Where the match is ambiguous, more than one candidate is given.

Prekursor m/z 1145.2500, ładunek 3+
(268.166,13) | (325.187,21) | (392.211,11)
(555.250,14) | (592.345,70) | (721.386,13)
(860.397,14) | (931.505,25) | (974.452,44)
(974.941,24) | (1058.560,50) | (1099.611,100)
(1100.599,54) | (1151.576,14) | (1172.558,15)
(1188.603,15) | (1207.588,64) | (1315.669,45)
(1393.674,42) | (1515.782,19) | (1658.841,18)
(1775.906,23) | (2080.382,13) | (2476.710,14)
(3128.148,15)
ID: PVAPQVPSPGGAPGQGPYPYSLSEPAPLTLDTSGK with an M+1 precursor
How sure: very likely
Not ruled out: PVAPQVPSPGGAPGQ[Deamidated]GPYPYSLSEPAPLTLDTSGK [long shot]
Modifications: none
Monoisotopic mass: 3431.7249 Da
Share of listed intensity explained: 52%
Measured neutral mass: 3432.728 Da (M+1 peak)
Peak assignments for the leading candidate: 392.211 is y4 | 721.386 is y7 +TLD | 931.505 is y9 +PL | 1099.611 is y11 +PA | 1315.669 is y13 +SE | 1515.782 is y15 +SL | 1775.906 is y17 +PY | 268.166 is b3 +PVA | 592.345 is b6 +PQV | 1058.560 is b12 | 325.187 is int. PQV

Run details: Sample source (organism): Homo sapiens. Sample details: material: erythroid cells differentiated from umbilical cord blood; fraction: SCX fraction 4; method: label-free, Q Exactive. Digestion of the proteins employed trypsin. The fragmentation method was HCD.